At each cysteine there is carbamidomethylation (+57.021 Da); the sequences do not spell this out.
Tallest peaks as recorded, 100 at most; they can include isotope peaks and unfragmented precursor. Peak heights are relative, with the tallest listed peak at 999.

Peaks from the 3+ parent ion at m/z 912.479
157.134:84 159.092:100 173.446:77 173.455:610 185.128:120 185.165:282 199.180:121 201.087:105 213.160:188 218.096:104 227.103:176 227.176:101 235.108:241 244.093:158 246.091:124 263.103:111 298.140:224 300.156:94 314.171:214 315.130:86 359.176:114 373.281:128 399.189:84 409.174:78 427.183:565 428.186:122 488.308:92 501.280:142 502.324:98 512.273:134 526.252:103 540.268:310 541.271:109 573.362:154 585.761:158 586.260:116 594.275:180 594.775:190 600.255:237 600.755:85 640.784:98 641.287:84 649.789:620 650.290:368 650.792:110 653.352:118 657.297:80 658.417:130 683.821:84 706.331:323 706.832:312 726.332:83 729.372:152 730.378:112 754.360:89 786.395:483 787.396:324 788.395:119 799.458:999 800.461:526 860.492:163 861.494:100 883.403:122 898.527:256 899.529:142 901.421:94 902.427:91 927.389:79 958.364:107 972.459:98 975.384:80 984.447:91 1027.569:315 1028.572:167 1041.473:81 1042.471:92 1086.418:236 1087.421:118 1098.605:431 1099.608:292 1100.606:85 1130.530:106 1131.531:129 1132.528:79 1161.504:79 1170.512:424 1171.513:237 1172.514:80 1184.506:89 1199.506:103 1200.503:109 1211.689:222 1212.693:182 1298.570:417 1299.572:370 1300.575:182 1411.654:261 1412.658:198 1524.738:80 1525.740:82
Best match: VLGMDHTETGEQLLLAEVPEAEILK, confident, 99%
PTMs: none
Formula: C120H199N29O41S
Calculated mass: 2734.4099 Da
Taxon: Fusobacterium nucleatum
Observed mass: 2734.415 Da
Order not shown by the fragments: V1-L2, G3-T7, P19-E20, I23-K25
Peak labels: a2 = 185.165, b2 = 213.160, int(PEA) = 298.140, int(AEV) = 300.156, int(LAE) = 314.171, int(GEQ) = 315.130, y3 = 373.281, int(PEAE) = 427.183, int(PEAE) iso1 = 428.186, y4 = 502.324, int(PEAEI) = 540.268, int(PEAEI) iso1 = 541.271, y5 = 573.362, b11++ = 585.761, b11++ iso1 = 586.260, b12-H2O++ = 640.784, b12-H2O++ iso1 = 641.287, b12++ = 649.789, b12++ iso1 = 650.290, b12++ iso2 = 650.792, int(PEAEIL) = 653.352, b13++ = 706.331, b13++ iso1 = 706.832, b7 = 754.360, y7 = 799.458, y7 iso1 = 800.461, b8 = 883.403, y8 = 898.527, y8 iso1 = 899.529, b9 = 984.447, y9 = 1027.569, y9 iso1 = 1028.572, b10 = 1041.473, b10 iso1 = 1042.471, y10 = 1098.605, y10 iso1 = 1099.608, y10 iso2 = 1100.606, b11 = 1170.512, b11 iso1 = 1171.513, b11 iso2 = 1172.514, y11 = 1211.689, y11 iso1 = 1212.693, b12 = 1298.570, b12 iso1 = 1299.572, b12 iso2 = 1300.575, b13 = 1411.654, b13 iso1 = 1412.658, b14 = 1524.738, b14 iso1 = 1525.740

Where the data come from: Organism(s): Fusobacterium nucleatum subsp. nucleatum ATCC 23726. Sample details: strain: ATCC 23726; material: cells; genome: NZ_CP028109.1. Protease used: trypsin. Spectra from Orbitrap Fusion, fragmentation method HCD.